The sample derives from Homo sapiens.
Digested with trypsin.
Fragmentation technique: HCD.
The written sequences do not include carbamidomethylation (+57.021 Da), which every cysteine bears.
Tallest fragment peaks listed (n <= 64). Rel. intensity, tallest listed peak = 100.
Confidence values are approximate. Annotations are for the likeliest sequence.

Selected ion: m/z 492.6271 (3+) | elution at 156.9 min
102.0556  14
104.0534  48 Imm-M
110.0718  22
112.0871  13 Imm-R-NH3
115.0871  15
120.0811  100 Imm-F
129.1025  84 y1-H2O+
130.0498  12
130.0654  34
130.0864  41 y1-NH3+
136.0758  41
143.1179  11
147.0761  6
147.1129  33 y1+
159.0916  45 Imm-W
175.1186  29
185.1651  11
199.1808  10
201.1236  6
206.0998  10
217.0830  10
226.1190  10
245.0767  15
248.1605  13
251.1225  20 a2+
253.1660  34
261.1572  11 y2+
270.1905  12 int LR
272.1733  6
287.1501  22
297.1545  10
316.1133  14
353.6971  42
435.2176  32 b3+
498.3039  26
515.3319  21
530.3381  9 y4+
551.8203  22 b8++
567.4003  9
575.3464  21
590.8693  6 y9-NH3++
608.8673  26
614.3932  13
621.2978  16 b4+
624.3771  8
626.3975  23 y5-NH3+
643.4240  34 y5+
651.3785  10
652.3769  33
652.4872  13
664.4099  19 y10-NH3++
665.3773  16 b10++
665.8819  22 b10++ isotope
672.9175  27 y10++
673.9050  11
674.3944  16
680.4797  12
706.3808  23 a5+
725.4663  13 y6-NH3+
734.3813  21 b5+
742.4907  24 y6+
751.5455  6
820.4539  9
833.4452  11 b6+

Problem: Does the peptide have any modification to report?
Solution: No, none to report.

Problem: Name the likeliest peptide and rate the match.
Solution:
1. MFRWLVLRINK, probability 0.99